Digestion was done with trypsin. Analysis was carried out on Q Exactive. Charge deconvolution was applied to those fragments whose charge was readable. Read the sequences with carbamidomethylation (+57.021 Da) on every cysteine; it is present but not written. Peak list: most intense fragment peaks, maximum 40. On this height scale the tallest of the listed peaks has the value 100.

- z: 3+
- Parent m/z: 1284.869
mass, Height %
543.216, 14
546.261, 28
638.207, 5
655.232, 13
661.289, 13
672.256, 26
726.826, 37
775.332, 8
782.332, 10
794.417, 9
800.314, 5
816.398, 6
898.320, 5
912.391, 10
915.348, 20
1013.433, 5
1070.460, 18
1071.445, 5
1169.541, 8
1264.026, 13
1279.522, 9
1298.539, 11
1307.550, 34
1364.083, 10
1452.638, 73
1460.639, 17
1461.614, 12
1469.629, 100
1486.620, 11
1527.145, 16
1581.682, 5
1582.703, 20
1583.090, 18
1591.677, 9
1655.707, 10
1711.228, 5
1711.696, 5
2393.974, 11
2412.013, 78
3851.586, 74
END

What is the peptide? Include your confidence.
DQGNQEQDPNISN[Deamidated]GEEEEEKEPGEVGTHNDNQER
Posterior probability: 95%
Lower-ranked matches: none

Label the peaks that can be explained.
- b5, 543.216
- y4, 546.261
- b6-NH3, 655.232
- y5, 661.289
- b6, 672.256
- y13++, 726.826
- y6, 775.332
- b7, 800.314
- b8-NH3, 898.320
- y7, 912.391
- b8, 915.348
- y8, 1013.433
- y9, 1070.460
- y10, 1169.541
- y22++, 1264.026
- y23-H2O++, 1298.539
- y23++, 1307.550
- y24++, 1364.083
- y13, 1452.638
- y26-H2O++, 1460.639
- y26++, 1469.629
- y27++, 1527.145
- y14, 1581.682
- y29++, 1655.707
- y21, 2412.013

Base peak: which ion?
That's y26++ at m/z 1469.629, in other words the last 26 residues (PNISNGEEEEEKEPGEVGTHNDNQER), charge 2+.

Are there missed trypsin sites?
Cleavage was missed after K20, for a total of 1.

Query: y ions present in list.
y4, y5, y6, y7, y8, y9, y10, y13, y14, y21, y22, y23, y24, y26, y27 and y29.

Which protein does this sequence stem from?
SPARC-like protein 1 (SPARCL1, Q14515), residues 187 to 220.